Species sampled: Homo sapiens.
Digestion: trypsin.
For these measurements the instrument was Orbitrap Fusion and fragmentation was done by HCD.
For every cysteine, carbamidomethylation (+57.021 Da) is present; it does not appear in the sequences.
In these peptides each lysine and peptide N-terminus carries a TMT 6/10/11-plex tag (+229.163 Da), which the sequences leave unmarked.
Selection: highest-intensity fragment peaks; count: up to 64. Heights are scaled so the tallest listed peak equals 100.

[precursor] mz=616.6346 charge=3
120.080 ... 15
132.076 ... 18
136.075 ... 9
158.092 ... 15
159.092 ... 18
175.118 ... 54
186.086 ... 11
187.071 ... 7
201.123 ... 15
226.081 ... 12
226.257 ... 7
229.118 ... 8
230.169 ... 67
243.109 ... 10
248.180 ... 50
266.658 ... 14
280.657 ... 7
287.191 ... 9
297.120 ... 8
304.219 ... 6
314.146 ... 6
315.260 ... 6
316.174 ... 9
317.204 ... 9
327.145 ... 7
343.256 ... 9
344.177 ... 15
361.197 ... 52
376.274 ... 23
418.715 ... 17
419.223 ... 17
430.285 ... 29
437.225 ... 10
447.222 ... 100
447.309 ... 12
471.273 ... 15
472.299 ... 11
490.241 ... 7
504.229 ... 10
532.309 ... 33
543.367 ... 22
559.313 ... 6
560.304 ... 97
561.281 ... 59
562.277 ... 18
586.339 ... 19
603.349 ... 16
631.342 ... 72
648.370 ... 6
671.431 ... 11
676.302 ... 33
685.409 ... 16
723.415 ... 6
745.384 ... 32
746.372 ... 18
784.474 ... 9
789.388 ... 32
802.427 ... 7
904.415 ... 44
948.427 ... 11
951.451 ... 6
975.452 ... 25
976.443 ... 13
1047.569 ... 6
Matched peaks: y1 +R = 175.118; y2 +W = 361.197; y3 +E = 490.241; y4 +A = 561.281; y5 +D = 676.302; y6 +L = 789.388; y7 +D = 904.415; y8 +A = 975.452; b1 +G = 287.191; b2 +C = 447.222; b3 +L = 560.304; b4 +A = 631.342; b5 +N = 745.384; y1-17 = 158.092; a2 = 419.223; a3 = 532.309; a4 = 603.349; AN internal = 186.086; AD internal = 187.071; DL-28 internal = 201.123; DL internal = 229.118; NQ internal = 243.109; ANQ internal = 314.146; Imm-W = 159.092; tag ion = 230.169
Best candidate: GCLANQADLDAEWR (confident)
Modifications: only the fixed ones
Molecular formula: C75[13C]4H123N22[15N]O26S
Theoretical neutral mass: 1846.8835 Da
Precursor mass error: -0.8 ppm
Matched intensity: 63%
Observed mass: 1846.882 Da